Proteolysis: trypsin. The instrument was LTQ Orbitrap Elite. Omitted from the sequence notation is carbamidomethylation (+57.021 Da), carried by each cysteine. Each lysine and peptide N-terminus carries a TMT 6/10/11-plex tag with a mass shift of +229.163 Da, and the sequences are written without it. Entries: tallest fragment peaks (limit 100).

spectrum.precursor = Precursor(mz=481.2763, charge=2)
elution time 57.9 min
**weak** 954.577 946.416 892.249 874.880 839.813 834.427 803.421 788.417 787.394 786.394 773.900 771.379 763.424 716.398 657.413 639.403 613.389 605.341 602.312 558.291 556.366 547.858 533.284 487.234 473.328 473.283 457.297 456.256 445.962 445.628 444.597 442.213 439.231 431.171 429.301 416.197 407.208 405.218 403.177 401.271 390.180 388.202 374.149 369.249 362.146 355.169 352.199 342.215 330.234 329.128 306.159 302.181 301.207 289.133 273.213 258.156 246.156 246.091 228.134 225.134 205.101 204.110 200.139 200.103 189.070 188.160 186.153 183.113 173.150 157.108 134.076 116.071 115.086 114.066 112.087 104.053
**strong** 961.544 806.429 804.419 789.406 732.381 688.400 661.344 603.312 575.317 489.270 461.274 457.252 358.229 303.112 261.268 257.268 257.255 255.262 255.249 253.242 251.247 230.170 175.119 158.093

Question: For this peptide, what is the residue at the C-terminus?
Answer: Arginine (R).

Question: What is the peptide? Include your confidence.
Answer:
  AGMNIAR: probable

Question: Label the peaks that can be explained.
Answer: 603.31 = b4, 175.12 = y1, 961.54 = precursor, 489.27 = b3, 358.23 = b2, 230.17 = cleaved tag, 575.32 = a4, 688.40 = a5, 303.11 = int(GMN), 158.09 = y1-NH3, 661.34 = y6, 461.27 = a3, 716.40 = b5, 301.21 = b1, 246.16 = y2, 104.05 = Imm-M, 273.21 = a1, 112.09 = Imm-R-NH3, 330.23 = a2, 456.26 = y4-NH3, 473.28 = y4, 416.20 = int(GMNI), 342.22 = y3-NH3, 157.11 = y1-H2O

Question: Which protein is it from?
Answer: Pyruvate kinase (A0A3Q2CNI3), residues 79 to 85; it is shared, with other genes numbering 4.

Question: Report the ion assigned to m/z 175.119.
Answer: m/z 175.119 is y1: the last residue (R), charge 1+.

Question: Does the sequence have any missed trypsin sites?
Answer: None.